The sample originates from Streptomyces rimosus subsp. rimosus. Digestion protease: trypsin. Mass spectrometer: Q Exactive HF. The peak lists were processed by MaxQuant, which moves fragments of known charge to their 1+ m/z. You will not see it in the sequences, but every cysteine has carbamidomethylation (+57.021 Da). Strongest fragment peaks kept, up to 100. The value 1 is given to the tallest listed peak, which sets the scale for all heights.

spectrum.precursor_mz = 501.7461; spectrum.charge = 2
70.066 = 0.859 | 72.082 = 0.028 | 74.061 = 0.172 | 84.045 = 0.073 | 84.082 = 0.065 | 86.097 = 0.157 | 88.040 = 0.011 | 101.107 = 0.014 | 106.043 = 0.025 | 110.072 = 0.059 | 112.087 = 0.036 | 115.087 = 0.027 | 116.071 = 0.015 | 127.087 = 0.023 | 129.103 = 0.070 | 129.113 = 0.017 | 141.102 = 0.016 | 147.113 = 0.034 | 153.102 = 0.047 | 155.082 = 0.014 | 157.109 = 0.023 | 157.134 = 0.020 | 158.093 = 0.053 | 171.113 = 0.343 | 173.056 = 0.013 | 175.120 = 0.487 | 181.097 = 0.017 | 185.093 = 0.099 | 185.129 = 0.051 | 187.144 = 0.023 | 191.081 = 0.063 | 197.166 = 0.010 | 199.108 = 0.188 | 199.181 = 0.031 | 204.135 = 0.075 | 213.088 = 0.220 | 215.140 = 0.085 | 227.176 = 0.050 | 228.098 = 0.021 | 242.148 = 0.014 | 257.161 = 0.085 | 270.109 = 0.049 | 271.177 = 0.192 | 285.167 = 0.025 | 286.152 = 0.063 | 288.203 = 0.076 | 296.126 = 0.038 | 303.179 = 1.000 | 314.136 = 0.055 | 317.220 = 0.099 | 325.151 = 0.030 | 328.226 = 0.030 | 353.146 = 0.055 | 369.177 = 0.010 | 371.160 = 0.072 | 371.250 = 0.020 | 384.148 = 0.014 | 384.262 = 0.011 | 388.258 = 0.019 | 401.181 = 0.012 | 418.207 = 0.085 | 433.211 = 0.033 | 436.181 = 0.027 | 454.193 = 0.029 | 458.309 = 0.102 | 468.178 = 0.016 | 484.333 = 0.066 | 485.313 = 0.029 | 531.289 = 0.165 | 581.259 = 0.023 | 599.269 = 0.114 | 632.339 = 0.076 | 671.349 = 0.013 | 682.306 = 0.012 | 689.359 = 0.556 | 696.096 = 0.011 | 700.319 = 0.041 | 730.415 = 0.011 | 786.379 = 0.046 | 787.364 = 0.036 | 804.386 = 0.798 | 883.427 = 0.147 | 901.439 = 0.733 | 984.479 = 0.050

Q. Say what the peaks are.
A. immonium P 70.066, a(1) 74.061, immonium Q-NH3 84.045, immonium L/I 86.097, immonium D 88.040, immonium R-NH3 112.087, immonium R 129.113, y(1)-H2O 157.109, y(1)-NH3 158.093, a(2) 171.113, DG internal 173.056, y(1) 175.120, b(2)-H2O 181.097, PD-CO internal 185.093, TI-CO internal 187.144, b(2) 199.108, PD internal 213.088, TI internal 215.140, PDG internal 270.109, y(2)-H2O 285.167, y(2)-NH3 286.152, b(3)-H2O 296.126, y(2) 303.179, b(3) 314.136, b(4)-H2O 353.146, b(4) 371.160, y(3)-NH3 401.181, y(3) 418.207, b(5)-H2O 454.193, y(4) 531.289, PDGTID internal 599.269, y(5) 632.339, y(6)-H2O 671.349, b(7)-H2O 682.306, y(6) 689.359, b(7) 700.319, y(7)-H2O 786.379, y(7)-NH3 787.364, y(7) 804.386, y(8)-H2O 883.427, y(8) 901.439

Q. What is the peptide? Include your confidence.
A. TPDGTIDQR, probability 99%

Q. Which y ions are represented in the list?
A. y1, y2, y3, y4, y5, y6, y7 and y8.

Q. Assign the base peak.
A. It is y(2) at m/z 303.179: the last 2 residues (QR), charge 1+.

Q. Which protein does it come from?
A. Succinate dehydrogenase flavoprotein subunit (sdhA2, A0ABY3Z053), residues 106 to 114.